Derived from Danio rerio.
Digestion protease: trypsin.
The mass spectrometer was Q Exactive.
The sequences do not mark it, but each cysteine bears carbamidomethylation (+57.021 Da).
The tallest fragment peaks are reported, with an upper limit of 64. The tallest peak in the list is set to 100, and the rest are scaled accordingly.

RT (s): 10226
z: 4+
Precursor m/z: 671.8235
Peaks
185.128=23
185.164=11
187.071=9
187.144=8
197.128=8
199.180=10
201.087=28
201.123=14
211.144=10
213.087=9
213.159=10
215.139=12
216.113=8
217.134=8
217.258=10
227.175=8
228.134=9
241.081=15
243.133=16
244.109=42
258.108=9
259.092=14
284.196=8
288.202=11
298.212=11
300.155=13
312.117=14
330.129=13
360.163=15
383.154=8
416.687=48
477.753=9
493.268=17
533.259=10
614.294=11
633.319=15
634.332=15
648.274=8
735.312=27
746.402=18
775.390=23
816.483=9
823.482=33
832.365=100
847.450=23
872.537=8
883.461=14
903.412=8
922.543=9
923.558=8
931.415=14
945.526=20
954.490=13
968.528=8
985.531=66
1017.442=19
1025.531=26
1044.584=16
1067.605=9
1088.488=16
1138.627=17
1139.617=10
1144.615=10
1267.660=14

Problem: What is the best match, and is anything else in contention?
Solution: ADLADRLQAALEAEEAGGAPSDEQEK - high, 99%

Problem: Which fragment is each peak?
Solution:
533.259	y4
648.274	y5
735.312	y6
832.365	y7
416.687	y7²⁺
903.412	y8
1017.442	y10
1088.488	y11
187.071	b2
300.155	b3
883.461	b8
954.490	b9
477.753	b9²⁺
1025.531	b10
1138.627	b11
1267.660	b12
634.332	b12²⁺
258.108	internal EAG
312.117	internal EAE-H2O
330.129	internal EAE